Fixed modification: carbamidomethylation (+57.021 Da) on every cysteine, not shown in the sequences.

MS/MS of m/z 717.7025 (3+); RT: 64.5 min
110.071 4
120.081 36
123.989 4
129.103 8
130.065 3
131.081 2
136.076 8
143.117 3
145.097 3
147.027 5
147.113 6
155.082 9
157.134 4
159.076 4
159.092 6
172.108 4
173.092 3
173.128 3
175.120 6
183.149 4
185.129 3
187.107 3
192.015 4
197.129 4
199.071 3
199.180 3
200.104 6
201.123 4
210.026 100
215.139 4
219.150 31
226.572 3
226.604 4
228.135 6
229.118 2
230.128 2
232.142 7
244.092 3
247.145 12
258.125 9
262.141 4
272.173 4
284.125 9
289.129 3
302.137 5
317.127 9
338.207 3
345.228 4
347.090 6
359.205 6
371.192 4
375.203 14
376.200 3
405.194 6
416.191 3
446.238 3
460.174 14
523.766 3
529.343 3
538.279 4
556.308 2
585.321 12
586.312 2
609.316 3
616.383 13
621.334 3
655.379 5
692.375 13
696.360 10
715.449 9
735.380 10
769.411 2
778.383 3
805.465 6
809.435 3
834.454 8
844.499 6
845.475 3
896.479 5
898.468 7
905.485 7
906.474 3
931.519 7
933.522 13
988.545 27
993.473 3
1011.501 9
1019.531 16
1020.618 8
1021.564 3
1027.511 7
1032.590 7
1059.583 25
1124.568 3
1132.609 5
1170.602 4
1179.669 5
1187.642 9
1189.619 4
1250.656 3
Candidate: KAELNVNEELDSLSAYLDK, probability 0.90
Calculated mass: 2150.0743 Da | Precursor error: +5.3 ppm | Explained intensity: 12% | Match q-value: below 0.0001
Annotated peaks: y1-H2O 129.10 | imm. Y 136.08 | y1 147.11 | y2 262.14 | y4 538.28 | b5 556.31 | y5 609.32 | b6 655.38 | y6 696.36 | b7 769.41 | y7 809.44 | y8 896.48 | b8 898.47 | y9-H2O 993.47 | y9 1011.50 | b9 1027.51 | y10 1124.57
Probable co-eluting peptide: FVQAGSEVSALLGR, 2+, precursor 717.39. Ions: y1 175.12 | y2 232.14 | b2 247.15 | b3 375.20 | b4 446.24 | y6 616.38 | y7 715.45 | y9 931.52 | y10 988.55 | y11 1059.58 | y12 1187.64

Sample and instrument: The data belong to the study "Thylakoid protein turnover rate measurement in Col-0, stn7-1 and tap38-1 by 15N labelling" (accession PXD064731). The sample material stems from Arabidopsis thaliana. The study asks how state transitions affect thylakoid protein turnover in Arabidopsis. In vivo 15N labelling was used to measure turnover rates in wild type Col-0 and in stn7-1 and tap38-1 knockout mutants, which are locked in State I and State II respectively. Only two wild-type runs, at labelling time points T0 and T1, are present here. Thylakoid proteins reduced (TCEP), alkylated (iodoacetamide), trypsin in-solution digest, C18 desalting; nano-LC (Ultimate 3000, PepMap C18) on Orbitrap Exploris 240 with a long acetonitrile gradient; 15N metabolic labelling for turnover. Sample details: strain: Col-0; genotype: wild type; treatment: 15N metabolic labelling. The digest was prepared with trypsin. MS/MS on Orbitrap Exploris 240, fragmentation by HCD.